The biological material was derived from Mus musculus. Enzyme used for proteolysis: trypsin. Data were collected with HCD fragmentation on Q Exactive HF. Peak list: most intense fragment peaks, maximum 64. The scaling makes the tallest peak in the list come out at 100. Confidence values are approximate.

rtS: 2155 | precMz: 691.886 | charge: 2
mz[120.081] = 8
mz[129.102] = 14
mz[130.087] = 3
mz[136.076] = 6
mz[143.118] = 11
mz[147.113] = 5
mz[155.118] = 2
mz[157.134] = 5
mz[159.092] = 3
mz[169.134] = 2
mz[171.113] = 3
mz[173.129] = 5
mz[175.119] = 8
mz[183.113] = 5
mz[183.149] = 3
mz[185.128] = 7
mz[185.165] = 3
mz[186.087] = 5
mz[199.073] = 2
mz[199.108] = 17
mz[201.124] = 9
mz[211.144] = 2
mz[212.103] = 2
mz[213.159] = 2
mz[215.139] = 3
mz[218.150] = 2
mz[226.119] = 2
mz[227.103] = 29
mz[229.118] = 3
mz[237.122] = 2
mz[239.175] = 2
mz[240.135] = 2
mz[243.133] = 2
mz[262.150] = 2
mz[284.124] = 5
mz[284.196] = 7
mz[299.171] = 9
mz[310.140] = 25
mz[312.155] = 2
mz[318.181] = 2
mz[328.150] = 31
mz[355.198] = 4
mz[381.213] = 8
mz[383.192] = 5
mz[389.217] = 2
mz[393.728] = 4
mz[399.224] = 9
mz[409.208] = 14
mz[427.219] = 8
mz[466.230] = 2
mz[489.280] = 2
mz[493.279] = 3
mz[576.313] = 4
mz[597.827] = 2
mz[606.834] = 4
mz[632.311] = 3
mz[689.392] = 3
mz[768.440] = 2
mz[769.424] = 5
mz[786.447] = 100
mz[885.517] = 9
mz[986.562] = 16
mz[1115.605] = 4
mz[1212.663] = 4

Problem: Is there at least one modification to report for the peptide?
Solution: None to report.

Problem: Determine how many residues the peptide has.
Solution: Its length is 13 residues.

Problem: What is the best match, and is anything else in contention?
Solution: GIPETVPLSTVNR
Estimated confidence: secure, 99%
Alternatives: n/a

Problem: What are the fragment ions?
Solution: 786.447 y7, 328.150 internal PET, 310.140 internal PET-H2O, 986.562 y9, 143.118 a2, 399.224 internal PLST, 885.517 y8, 175.119 y1, 427.219 internal PETV, 769.424 y7-NH3, 576.313 y5, 1212.663 y11, 1115.605 y10, 393.728 y7 2+, 606.834 y11 2+, 171.113 b2, 689.392 y6, 597.827 y11-H2O 2+, 768.440 y7-H2O, 489.280 y4